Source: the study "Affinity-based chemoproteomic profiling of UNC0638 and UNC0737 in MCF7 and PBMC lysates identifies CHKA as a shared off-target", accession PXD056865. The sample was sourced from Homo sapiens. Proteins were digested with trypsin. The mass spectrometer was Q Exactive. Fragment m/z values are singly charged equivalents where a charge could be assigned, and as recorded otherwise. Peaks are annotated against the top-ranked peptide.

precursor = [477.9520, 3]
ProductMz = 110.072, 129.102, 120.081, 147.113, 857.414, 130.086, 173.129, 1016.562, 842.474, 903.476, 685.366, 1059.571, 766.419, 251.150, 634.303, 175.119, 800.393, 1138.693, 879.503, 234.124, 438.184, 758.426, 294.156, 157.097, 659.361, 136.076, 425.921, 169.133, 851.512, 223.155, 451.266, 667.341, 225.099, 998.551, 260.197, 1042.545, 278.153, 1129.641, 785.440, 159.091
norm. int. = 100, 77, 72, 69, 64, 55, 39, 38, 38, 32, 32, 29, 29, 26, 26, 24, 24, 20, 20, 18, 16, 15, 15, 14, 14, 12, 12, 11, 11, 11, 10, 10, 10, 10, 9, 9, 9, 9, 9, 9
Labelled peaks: y1 +K = 147.113, y2 +I = 260.197, y10 = 1138.693, y11^3 +H = 425.921, b1 +(carb)-L = 157.097, b2 +H = 294.156, b9 = 1059.571, y1-NH3 = 130.086, b9-NH3 = 1042.545, a1 = 129.102, immonium H = 110.072
Hits:
1. (carb)-LHSTPRPLNIIK [less likely, 35%]
Observed mass: 1430.834 Da